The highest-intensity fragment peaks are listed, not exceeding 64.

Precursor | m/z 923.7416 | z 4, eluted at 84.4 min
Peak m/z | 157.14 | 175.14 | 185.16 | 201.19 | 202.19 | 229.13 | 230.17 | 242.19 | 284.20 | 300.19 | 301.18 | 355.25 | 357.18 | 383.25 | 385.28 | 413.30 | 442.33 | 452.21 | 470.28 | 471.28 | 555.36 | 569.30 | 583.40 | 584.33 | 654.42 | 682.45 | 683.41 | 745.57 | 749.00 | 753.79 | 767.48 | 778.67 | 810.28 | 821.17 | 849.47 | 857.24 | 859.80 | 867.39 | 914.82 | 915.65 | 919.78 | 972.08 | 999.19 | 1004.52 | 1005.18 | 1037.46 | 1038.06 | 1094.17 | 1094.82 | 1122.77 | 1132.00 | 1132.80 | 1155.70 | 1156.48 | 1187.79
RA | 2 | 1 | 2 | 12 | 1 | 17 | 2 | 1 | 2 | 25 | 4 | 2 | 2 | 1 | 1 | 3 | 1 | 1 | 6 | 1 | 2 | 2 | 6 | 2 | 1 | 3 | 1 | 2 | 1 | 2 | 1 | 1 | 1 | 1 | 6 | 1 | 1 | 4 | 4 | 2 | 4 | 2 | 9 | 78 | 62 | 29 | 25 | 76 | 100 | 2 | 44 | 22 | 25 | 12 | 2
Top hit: DLALGLVPGDRLVEINGQNVENKSRDEIVEMIR
Estimated confidence: 90%
Could also be: nothing close
Modifications: none
Molecular formula: C157H267N47O53S
Monoisotopic mass: 3690.9363 Da
Share of listed intensity explained: 53%
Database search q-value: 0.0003
Source protein: Unconventional myosin-XVIIIa (Myo18a, Q9JMH9)
Residues: 265-297
Protein's organism: Mus musculus
Residues the ladder does not order: D1-L2, P8-D10, R11-E14, I15-V20, E21-R25, D26-R33
Assignments: 201.19: a2, 229.13: b2, 300.19: b3, 413.30: b4, 470.28: b5, 471.28: b5 iso1, 555.36: a6, 583.40: b6, 584.33: b6 iso1, 682.45: b7, 683.41: b7 iso1, 914.82: y23^3, 1004.52: y8, 1038.06: b20^2, 1094.17: y29^3, 1122.77: y19^2, 1132.00: y30^3, 1155.70: y31^3

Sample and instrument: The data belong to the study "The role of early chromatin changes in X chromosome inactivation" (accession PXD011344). Organism: Mus musculus. Sample conditions: strain: TX1072 female embryonic stem cell line or derived clone; material: embryonic stem cell nuclear extract; extract: anti-FLAG immunoprecipitation, on-bead digest. Protease used: trypsin. Spectra were acquired by HCD fragmentation; the instrument was Orbitrap Fusion. The fragment scans are low resolution (about ±0.5 m/z).